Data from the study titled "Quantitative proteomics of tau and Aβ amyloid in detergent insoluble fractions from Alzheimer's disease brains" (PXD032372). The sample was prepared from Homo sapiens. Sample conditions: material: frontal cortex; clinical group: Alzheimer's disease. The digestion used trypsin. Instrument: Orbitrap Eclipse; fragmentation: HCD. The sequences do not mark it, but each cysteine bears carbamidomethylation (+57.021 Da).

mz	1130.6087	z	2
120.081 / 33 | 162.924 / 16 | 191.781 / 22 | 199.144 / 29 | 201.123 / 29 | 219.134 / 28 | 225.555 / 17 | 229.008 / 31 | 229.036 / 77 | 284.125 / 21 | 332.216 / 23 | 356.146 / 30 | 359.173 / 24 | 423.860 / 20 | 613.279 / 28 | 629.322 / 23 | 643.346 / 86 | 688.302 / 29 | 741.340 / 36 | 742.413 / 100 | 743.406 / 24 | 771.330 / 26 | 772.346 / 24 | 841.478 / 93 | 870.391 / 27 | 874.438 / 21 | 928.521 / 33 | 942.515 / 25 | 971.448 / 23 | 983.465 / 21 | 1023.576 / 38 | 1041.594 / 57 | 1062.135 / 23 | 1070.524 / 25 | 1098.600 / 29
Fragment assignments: 219.13: y2+; 332.22: y3+; 199.14: b2+; 629.32: b6+; 742.41: b7+; 841.48: b8+; 928.52: b9+; 1041.59: b10+; 1098.60: b11+; 201.12: y2-H2O+; 1023.58: b10-H2O+; 284.13: internal-GPE; 356.15: internal-PEE; 120.08: F immonium
Suggested sequence: VVFGPELVSLGPEEQFTVLSL
Certainty: 0.90
Bonds covered: 9 of 20 | Protein: Major vault protein (MVP, Q14764) | Species: Homo sapiens | Peptide ends: one end was not made by the enzyme | Order not fixed by the main ion series: F3-E6, P12-V18, S20-L21